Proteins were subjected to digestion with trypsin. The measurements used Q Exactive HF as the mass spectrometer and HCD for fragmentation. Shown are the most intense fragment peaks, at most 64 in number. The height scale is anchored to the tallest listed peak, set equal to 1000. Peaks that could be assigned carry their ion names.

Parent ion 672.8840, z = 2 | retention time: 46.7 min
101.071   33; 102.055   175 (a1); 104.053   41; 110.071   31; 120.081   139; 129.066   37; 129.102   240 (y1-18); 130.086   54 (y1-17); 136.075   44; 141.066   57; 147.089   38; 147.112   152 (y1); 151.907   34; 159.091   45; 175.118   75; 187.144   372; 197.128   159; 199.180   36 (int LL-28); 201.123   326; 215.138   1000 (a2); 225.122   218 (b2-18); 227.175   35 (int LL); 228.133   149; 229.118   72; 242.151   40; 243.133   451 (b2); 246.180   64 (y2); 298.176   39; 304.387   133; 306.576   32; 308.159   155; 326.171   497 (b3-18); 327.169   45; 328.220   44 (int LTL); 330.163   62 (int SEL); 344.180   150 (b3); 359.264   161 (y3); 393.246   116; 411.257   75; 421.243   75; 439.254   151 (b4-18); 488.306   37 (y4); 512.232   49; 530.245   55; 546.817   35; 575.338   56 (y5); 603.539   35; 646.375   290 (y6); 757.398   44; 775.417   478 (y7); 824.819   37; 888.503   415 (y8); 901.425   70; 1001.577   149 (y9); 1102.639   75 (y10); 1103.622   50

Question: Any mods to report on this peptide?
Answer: No reportable modification.

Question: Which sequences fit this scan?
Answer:
* ELTLLEASELVK (99%)

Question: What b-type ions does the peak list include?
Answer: b2 and b3.

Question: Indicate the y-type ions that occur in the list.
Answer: y1, y2, y3, y4, y5, y6, y7, y8, y9 and y10.

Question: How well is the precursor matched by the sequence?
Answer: We calculate m/z 672.8847, so the error is -1.0 ppm.